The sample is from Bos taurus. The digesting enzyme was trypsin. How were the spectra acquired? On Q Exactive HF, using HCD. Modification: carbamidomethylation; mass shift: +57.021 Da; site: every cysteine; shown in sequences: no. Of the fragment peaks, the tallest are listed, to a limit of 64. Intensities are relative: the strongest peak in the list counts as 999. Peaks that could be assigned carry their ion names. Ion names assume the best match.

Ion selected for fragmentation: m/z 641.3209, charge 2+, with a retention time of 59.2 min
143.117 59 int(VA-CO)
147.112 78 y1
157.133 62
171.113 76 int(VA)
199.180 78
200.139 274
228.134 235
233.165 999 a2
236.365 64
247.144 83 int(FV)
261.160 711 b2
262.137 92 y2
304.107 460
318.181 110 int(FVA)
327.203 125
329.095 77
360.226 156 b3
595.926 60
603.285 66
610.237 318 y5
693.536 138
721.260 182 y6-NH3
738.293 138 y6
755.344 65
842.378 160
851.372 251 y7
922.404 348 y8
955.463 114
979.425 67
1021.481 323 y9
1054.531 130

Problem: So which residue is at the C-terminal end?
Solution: Residue: lysine (K).

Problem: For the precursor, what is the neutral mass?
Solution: 1280.627 Da. Working: subtract the proton mass 1.00728 from the m/z, then multiply by 2.

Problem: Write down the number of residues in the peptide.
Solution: The peptide has 11 residues.

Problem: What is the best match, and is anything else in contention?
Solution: LFVALQGCMDK
Reliability: very high, 99%
Probable second peptide in the scan: NIVLSGGSTMFR, charge 2, m/z 641.33; its peaks: b2 228.134, b3 327.203, y7 755.344, y8 842.378, y9 955.463, y10 1054.531